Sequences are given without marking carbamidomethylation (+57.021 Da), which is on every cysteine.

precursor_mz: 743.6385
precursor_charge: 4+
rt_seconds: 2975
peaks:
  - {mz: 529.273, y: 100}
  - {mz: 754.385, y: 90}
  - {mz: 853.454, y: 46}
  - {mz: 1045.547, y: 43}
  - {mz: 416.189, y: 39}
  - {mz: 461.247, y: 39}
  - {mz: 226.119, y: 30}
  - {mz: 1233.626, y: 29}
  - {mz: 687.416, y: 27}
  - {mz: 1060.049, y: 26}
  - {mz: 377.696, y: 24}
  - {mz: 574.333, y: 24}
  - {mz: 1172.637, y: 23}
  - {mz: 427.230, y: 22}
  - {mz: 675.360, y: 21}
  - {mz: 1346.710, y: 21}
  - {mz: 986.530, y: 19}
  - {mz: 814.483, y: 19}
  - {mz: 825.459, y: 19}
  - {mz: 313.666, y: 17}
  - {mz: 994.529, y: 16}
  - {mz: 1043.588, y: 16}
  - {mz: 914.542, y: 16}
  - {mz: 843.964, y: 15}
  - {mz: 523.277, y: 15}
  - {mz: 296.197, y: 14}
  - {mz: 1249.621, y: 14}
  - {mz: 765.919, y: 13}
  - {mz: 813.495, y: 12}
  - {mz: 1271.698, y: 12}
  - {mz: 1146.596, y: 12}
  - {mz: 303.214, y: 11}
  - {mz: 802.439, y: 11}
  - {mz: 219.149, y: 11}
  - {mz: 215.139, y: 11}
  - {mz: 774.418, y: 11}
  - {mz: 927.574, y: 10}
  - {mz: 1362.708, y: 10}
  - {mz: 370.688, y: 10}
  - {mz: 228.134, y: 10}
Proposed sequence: GRSDIPQVM[+15.9949]N[+0.9840]GLGVAIISTPQGLMTDRK, probability 85%
Modifications: oxidation on M9 and deamidation on N10; Formula: C125H215N37O42S2; Calculated mass: 2970.5267 Da; Precursor mass error: -0.6 ppm; Intensity explained: 65%; Cleavages seen: 13 of 27; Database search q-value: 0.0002; Protein match: Small ribosomal subunit protein uS8 (rpsH, Q0K633); Residues: 89-116; Order not shown by the fragments: G1-D4, N10-L12, G13-V14, A15-I16, P20-D26, R27-K28
Ion assignments: 303.21 is y2+ | 1045.55 is y9+ | 523.28 is y9++ | 1146.60 is y10+ | 1233.63 is y11+ | 1346.71 is y12+ | 765.92 is y14++ | 843.96 is y16++ | 986.53 is y19++ | 1060.05 is y20++ | 416.19 is b4+ | 529.27 is b5+ | 313.67 is b6++ | 754.39 is b7+ | 377.70 is b7++ | 853.45 is b8+ | 427.23 is b8++ | 825.46 is a8+ | 226.12 is internal PQ | 228.13 is internal QV

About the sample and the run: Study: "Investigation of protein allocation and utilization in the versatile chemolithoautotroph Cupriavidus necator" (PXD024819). Sample origin: Cupriavidus necator H16. Protease used: trypsin. How were the spectra acquired? On Q Exactive HF, using HCD.